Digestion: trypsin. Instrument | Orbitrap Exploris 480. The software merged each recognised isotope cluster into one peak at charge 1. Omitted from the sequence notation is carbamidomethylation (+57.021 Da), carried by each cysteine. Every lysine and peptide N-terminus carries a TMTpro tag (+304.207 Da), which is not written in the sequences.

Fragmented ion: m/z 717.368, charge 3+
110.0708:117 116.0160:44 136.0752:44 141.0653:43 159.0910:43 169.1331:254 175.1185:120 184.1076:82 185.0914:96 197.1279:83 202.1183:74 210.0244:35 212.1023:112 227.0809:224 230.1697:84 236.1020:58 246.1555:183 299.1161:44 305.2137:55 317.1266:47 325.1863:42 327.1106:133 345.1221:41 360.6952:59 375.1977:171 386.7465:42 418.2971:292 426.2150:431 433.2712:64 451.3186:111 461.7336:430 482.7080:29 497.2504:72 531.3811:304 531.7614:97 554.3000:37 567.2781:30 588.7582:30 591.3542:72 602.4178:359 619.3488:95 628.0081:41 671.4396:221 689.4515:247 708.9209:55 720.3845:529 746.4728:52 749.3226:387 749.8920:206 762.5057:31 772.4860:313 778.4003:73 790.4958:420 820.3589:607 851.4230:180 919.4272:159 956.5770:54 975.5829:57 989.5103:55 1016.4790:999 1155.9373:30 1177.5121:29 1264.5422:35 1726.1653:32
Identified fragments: {"169.1331": "internal PV-CO", "175.1185": "y1", "185.0914": "internal PS", "197.1279": "internal PV", "246.1555": "y2", "305.2137": "intact tag", "325.1863": "internal PVAG", "327.1106": "internal PSC-H2O", "345.1221": "internal PSC", "375.1977": "y3", "418.2971": "b1", "531.3811": "b2", "588.7582": "y11++", "602.4178": "b3", "671.4396": "b4-H2O", "689.4515": "b4", "749.3226": "y7", "762.5057": "a5", "772.4860": "b5-H2O", "790.4958": "b5", "820.3589": "y8", "919.4272": "y9", "956.5770": "b7-H2O", "1016.4790": "y10"}
Likeliest peptide: LLASTPSCPVAGMADEAR
Estimated probability: 99%
Share of listed intensity explained: 58%
Bonds covered: 13 of 17
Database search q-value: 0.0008
Stretches of unproven order: P6-S7, G12-D15